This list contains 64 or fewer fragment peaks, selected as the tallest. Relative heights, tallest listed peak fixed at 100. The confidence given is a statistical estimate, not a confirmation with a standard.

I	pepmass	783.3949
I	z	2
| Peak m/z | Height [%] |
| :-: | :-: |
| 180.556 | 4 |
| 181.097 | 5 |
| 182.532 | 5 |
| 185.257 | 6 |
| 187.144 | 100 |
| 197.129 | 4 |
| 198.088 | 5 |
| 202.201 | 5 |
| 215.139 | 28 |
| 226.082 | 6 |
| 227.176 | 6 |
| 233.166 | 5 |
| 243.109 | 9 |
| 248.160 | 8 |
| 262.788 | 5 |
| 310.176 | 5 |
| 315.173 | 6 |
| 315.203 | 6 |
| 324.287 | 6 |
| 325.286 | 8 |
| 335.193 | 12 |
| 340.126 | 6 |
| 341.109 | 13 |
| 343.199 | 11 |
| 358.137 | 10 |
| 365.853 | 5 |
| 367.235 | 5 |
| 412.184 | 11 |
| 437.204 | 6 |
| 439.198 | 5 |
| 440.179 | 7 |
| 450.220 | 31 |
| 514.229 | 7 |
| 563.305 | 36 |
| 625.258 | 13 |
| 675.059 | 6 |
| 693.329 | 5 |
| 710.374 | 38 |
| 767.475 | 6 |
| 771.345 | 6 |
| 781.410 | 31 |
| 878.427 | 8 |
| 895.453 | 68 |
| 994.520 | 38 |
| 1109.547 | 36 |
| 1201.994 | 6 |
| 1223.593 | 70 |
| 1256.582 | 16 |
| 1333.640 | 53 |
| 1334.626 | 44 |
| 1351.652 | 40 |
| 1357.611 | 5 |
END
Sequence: TIQNDVNAFIDSTK
ID confidence: secure
Mods: none
Formula: C67H108N18O25
Matched intensity: 77%
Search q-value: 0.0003
Precursor neutral mass: 1564.775 Da
Termini: one end was not made by the enzyme
Fragment ions: 187.144 (a2); 1223.593 (y11); 895.453 (y8); 1333.640 (y12-H2O); 1334.626 (y12-NH3); 1351.652 (y12); 710.374 (y6); 994.520 (y9); 563.305 (y5); 1109.547 (y10); 781.410 (y7); 450.220 (y4); 215.139 (b2); 335.193 (y3); 343.199 (b3); 358.137 (internal-QND); 243.109 (internal-QN); 248.160 (y2); 878.427 (y8-NH3); 315.203 (a3); 197.129 (b2-H2O)

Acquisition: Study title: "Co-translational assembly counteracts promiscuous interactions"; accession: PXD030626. Organism(s): Saccharomyces cerevisiae. Sample conditions: material: affinity pull-down eluate. Proteins were proteolysed with trypsin. What were the spectra measured on? Orbitrap Fusion Lumos. Multiply charged fragments may be listed at their singly charged m/z, since the data were charge-deconvoluted.